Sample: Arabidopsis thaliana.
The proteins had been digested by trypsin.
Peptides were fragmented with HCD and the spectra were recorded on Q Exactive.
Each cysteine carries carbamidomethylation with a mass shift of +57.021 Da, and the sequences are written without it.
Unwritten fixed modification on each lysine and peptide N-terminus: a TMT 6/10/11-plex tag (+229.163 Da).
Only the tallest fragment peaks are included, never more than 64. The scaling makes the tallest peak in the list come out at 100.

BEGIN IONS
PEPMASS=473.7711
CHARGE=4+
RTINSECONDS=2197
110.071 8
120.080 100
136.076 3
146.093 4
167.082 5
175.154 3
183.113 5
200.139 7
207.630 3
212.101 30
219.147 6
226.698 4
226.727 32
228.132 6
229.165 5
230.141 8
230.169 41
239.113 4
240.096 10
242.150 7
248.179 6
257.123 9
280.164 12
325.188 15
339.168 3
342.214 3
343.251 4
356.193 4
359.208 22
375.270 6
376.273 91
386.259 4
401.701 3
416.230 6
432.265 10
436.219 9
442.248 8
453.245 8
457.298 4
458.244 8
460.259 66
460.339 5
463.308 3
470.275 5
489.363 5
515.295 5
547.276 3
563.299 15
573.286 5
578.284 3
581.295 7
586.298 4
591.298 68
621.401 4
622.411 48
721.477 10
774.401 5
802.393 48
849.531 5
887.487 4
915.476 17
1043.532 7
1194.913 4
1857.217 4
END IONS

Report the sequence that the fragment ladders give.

Taking the precursor at m/z 473.7711 with its charge of 4+, we get a neutral mass of 1891.055 Da.

y ions in order from the C-terminus, measured from water plus a proton (19.018):
y1 376.273: +357.255 = K(+229.16)
y3 622.411: +246.138 = a gap (could be F + V, in either order)
y4 721.477: +99.066 = V
y5 849.531: +128.054 = Q
From the last y ion to the whole peptide (MH+): 1042.53 = a stretch that the mass alone does not identify

From the N-terminus, the b series, with one proton (1.007) as its origin:
b1 359.208: +358.201 = E with the terminal +229.16
b2 460.259: +101.051 = T
b3 591.298: +131.039 = M
b5 802.393: +211.095 = a gap (could be N + P, in either order)
b6 915.476: +113.083 = L/I
b7 1043.532: +128.056 = Q

Result: ETM<211.095>LQQV<246.138>K, incomplete where a mass is shown. I and L are not distinguished.

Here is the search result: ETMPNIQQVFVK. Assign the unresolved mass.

- PN: calculated 211.096, observed 211.095
- FV: calculated 246.137, observed 246.138
Calculated mass 1891.064 Da; observed 1891.055 Da.

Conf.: 0.99
Assignments: 120.080: imm F | 200.139: int(NI-CO) | 212.101: int(PN) | 228.132: int(NI) | 230.169: whole tag | 242.150: int(IQ) | 257.123: int(QQ) | 325.188: int(PNI) | 356.193: int(NIQ) | 359.208: b1 | 376.273: y1 | 432.265: a2 | 442.248: b2-H2O | 453.245: int(PNIQ) | 460.259: b2 | 563.299: a3 | 573.286: b3-H2O | 581.295: int(PNIQQ) | 591.298: b3 | 622.411: y3 | 721.477: y4 | 774.401: a5 | 802.393: b5 | 849.531: y5 | 887.487: a6 | 915.476: b6 | 1043.532: b7